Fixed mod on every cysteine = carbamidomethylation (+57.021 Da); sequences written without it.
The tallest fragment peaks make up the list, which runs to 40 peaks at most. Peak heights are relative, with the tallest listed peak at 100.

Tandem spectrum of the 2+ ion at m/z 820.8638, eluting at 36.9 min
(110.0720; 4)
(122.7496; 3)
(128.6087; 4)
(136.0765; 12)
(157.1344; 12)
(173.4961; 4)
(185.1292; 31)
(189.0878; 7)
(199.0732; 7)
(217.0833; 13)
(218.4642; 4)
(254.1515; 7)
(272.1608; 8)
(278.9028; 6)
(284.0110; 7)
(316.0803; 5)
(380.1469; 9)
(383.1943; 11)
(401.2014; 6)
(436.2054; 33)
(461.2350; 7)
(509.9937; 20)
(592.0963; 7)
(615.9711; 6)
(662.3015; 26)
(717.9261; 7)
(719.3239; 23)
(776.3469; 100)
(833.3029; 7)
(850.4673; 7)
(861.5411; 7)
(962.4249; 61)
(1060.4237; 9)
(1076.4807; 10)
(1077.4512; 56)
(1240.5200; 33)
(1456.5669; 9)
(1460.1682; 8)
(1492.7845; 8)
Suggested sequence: LASEYN[+0.9840]WGGPESSDK [confident, 99%]
Modifications: deamidation on N6; Calculated mass: 1639.7002 Da; Mass error: +7.8 ppm; Backbone bonds with an ion: 10 of 14; Species: Homo sapiens; Neutral mass: 1639.713 Da
Marked peaks: 436.2054 y4; 662.3015 y6; 719.3239 y7; 776.3469 y8; 962.4249 y9; 1077.4512 y10; 1240.5200 y11; 185.1292 b2; 272.1608 b3; 401.2014 b4; 1076.4807 b10; 1060.4237 y10-NH3; 254.1515 b3-H2O; 383.1943 b4-H2O; 157.1344 a2; 189.0878 int. SE-CO; 199.0732 int. SE-H2O; 217.0833 int. SE; 380.1469 int. SEY; 136.0765 immonium Y

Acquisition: Species: Homo sapiens. Cleavage enzyme: trypsin. Fragmentation = HCD.